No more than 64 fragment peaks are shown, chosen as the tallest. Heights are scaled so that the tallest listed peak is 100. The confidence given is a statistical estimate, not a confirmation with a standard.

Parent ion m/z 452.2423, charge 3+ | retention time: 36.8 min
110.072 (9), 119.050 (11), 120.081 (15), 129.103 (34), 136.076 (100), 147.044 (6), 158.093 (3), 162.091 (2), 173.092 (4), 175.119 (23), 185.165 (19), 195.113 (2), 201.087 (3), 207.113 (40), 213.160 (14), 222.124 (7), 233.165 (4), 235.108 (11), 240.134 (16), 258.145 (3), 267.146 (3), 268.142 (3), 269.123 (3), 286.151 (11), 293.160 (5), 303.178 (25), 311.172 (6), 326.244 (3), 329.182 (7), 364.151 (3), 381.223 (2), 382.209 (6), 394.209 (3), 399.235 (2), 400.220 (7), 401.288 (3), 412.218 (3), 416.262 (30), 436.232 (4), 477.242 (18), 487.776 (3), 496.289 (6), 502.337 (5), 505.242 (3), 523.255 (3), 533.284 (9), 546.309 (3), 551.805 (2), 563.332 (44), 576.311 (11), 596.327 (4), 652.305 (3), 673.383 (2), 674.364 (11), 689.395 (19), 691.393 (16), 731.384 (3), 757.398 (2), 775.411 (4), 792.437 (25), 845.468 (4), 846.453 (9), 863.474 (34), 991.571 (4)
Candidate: YAEKATQFIQR
Certainty: 99%
Formula: C61H95N17O18; Calculated monoisotopic mass: 1353.7041 Da; Error: +0.7 ppm; Matched intensity: 68%; Source protein: Arylsulfatase G (ARSG, Q96EG1); Protein positions: 223-233; Organism: Homo sapiens; Precursor neutral mass: 1353.705 Da
Fragment annotation: imm(F) (120.081); imm(Y) (136.076); y1-NH3 (158.093); int. AT (173.092); y1 (175.119); int. AE (201.087); a2 (207.113); b2 (235.108); int. EK-H2O (240.134); int. EK (258.145); y2-NH3 (286.151); y2 (303.178); int. AEK-H2O (311.172); int. AEK (329.182); b3 (364.151); y3-NH3 (399.235); int. AEKA (400.220); y3 (416.262); y8-NH3²⁺ (487.776); y8²⁺ (496.289); y4-NH3 (546.309); y9-H2O²⁺ (551.805); y4 (563.332); y10²⁺ (596.327); y5-NH3 (674.364); y5 (691.393); y6-NH3 (775.411); y6 (792.437); y7-H2O (845.468); y7-NH3 (846.453); y7 (863.474); y8 (991.571)

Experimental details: The origin of the sample is Homo sapiens. The proteins underwent trypsin digestion. MS2 fragmentation method: HCD.